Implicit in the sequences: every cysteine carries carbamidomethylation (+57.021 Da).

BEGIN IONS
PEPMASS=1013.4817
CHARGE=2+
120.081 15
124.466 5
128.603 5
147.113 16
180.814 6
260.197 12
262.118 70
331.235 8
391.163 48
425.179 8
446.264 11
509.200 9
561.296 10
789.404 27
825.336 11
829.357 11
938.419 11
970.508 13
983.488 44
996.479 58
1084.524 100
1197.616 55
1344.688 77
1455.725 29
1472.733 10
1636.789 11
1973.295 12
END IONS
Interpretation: FNEYQFLTGHDIDDAIK
Confidence: secure
Competing matches: n/a
Mods: none; Explained intensity: 78%; Bond coverage: 13 of 16; Protein: Annexin (LOC113504468, A0A7E5WPC2); Residues: 365-381; Species: Trichoplusia ni; Precursor neutral mass: 2024.949 Da; Specificity: one end was not made by the enzyme
Explained peaks:
147.113: y1
260.197: y2
331.235: y3
446.264: y4
561.296: y5
789.404: y7
983.488: y9
1084.524: y10
1197.616: y11
1344.688: y12
1472.733: y13
262.118: b2
391.163: b3
829.357: b6
1455.725: y13-NH3
120.081: F immonium

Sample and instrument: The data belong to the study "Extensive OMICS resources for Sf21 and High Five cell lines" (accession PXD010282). The study covers Spodoptera frugiperda and Trichoplusia ni. Sample details: strain: High Five; material: cells; extract: tryptic peptides, high pH reversed-phase prefractionated; method: MaxQuant Andromeda peak list, HCD FTMS. Proteolysis: trypsin. Note that fragments of known charge are reported as if singly charged.